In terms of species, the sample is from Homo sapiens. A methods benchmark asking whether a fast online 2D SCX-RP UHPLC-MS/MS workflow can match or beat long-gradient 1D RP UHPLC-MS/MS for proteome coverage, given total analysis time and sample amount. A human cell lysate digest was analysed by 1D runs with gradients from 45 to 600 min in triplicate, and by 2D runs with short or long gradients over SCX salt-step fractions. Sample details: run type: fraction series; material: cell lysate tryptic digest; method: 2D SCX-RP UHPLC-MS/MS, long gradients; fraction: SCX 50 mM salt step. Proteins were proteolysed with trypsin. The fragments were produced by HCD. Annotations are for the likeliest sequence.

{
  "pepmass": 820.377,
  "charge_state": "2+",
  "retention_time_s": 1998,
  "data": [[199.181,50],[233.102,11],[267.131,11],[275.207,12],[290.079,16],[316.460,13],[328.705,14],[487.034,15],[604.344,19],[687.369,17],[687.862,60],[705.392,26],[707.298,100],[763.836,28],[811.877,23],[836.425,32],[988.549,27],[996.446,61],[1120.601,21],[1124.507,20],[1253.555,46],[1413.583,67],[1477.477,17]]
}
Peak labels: 275.207 = y2, 604.344 = y5, 705.392 = y6, 836.425 = y7, 996.446 = y8, 1124.507 = y9, 1253.555 = y10, 1413.583 = y11, 707.298 = y11^2+, 763.836 = y12^2+, 687.369 = y6-H2O, 199.181 = a2, 811.877 = prec-NH3^2+, 290.079 = C(cam)E internal
Best candidate: ILC(cam)EQC(cam)MTSNQKK - 0.90
PTMs: carbamidomethylation on C3 and carbamidomethylation on C6; Monoisotopic mass: 1638.7528 Da; Bond coverage: 9 of 12; Taxon: Homo sapiens; Observed mass: 1638.739 Da